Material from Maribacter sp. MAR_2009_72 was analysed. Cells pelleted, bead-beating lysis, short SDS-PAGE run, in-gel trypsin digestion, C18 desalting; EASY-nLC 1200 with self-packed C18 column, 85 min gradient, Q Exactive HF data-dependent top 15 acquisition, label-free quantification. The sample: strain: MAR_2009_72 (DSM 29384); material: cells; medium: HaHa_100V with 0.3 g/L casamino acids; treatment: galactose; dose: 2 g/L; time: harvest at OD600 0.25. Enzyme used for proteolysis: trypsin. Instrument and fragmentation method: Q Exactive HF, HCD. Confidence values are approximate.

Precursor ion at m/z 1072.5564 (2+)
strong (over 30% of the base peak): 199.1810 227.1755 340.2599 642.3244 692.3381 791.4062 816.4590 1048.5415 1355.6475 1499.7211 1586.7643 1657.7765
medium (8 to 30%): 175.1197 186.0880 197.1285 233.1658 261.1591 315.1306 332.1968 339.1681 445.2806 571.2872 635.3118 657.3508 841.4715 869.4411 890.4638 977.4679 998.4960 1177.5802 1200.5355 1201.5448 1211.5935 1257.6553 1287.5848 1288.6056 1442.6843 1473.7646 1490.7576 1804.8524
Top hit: IILFASGSGSNVENIANYFK
Confidence: 99%
Modified residues: none
Theoretical neutral mass: 2143.0950 Da
Mass error: +1.5 ppm
Intensity explained: 50%
Cleavages seen: 12 of 19
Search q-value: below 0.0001
Stretches of unproven order: G9-S10, N11-V12, N14-I15, N17-K20
Peak annotations: internal AN 186.09; a2 199.18; b2 227.18; internal LF-CO 233.17; internal LF 261.16; internal LFA 332.20; b3 340.26; internal ILFA 445.28; y4 571.29; y5 642.32; y7 869.44; y8 998.50; y10 1211.59; b13-H2O 1257.66; y12 1355.65; y13 1442.68; y14 1499.72; y15 1586.76; y16 1657.78; y17 1804.85